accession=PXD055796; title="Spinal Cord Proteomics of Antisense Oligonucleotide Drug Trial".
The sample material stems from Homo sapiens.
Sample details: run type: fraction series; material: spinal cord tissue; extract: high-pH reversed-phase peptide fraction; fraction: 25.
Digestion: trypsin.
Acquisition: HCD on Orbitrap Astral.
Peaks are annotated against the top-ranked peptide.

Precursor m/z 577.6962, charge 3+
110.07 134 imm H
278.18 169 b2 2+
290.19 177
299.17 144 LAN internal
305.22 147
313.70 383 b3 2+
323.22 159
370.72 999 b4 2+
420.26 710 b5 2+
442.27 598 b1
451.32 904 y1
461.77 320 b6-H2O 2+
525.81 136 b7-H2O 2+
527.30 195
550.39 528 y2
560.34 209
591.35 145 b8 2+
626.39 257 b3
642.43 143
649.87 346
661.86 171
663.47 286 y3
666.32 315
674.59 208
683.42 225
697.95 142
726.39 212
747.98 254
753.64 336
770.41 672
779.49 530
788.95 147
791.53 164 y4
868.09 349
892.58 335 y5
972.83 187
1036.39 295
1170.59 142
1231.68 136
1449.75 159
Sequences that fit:
1) (tmtpro)-HLANVTQLVK(tmtpro)	0.99
Modifications: a TMTpro tag on the N-terminus and a TMTpro tag on K10 | Molecular formula: C66[13C]14H137N17[15N]4O20 | Matched intensity: 51% | Bonds covered: 9 of 9 | Neutral mass: 1730.067 Da